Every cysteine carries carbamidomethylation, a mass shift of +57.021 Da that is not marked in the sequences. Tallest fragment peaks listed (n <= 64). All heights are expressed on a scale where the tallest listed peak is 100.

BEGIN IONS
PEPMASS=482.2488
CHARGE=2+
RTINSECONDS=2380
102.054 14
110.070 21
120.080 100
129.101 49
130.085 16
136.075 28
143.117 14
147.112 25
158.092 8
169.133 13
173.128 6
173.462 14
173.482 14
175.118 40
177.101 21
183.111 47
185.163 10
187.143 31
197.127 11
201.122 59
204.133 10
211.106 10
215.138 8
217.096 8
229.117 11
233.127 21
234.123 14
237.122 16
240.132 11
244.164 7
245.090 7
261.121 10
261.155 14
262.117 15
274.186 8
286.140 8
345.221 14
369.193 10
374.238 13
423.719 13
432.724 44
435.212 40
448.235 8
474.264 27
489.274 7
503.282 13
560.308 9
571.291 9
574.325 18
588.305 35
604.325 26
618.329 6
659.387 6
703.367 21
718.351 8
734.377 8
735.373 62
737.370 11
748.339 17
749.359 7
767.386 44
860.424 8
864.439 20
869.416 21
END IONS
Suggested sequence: EVFNEAVR 99%
Formula: C42H66N12O14
Mass error: +0.9 ppm
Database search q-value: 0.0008
Measured neutral mass: 962.483 Da
Peaks accounted for:
  175.118 y1
  274.186 y2
  345.221 y3
  474.264 y4
  588.305 y5
  735.373 y6
  229.117 b2
  158.092 y1-NH3
  286.140 y5-NH3^2+
  718.351 y6-NH3
  211.106 b2-H2O
  102.054 a1
  201.122 a2
  120.080 imm(F)

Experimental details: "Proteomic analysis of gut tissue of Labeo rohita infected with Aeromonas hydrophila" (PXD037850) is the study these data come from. Sample species: Labeo rohita. Conditions of this sample: material: intestine tissue; treatment: vehicle (PBS injection); time: 48 hours post infection. The proteins had been digested by trypsin. The measurements used Orbitrap Fusion as the mass spectrometer and HCD for fragmentation.